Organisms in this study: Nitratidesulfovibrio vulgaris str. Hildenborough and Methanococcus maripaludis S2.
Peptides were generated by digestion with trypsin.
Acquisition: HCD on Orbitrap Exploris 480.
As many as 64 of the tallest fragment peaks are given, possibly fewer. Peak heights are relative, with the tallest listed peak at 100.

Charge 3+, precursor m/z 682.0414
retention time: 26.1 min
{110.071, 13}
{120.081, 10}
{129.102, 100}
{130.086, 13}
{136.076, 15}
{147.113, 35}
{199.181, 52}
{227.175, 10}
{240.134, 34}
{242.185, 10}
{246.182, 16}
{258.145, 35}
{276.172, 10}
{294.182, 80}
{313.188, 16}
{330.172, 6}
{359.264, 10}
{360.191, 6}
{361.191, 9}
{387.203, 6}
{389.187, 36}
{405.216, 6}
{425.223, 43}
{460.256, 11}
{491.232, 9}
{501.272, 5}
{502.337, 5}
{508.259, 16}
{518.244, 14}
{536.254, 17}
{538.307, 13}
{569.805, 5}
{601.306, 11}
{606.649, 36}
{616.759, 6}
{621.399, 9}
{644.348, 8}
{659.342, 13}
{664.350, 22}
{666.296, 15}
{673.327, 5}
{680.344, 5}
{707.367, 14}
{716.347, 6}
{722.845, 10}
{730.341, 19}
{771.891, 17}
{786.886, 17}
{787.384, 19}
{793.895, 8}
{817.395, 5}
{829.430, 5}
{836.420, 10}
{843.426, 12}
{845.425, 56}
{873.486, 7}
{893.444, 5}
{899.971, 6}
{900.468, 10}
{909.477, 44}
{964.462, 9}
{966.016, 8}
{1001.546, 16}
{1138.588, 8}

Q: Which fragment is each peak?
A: 147.113: y1+; 246.182: y2+; 359.264: y3+; 621.399: y5+; 873.486: y7+; 1001.546: y9+; 501.272: y9++; 569.805: y10++; 707.367: y13++; 771.891: y14++; 845.425: y15++; 909.477: y16++; 606.649: y16+++; 966.016: y17++; 644.348: y17+++; 227.175: b2+; 502.337: b4+; 793.895: b14++; 843.426: b15++; 899.971: b16++; 129.102: y1-H2O+; 130.086: y1-NH3+; 836.420: y15-H2O++; 900.468: y16-H2O++; 199.181: a2+; 387.203: internal KFE-H2O; 405.216: internal KFE; 110.071: imm(H); 120.081: imm(F); 136.076: imm(Y)

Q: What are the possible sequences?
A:
* IIKFEGAFHGAHDYVLVK [99%]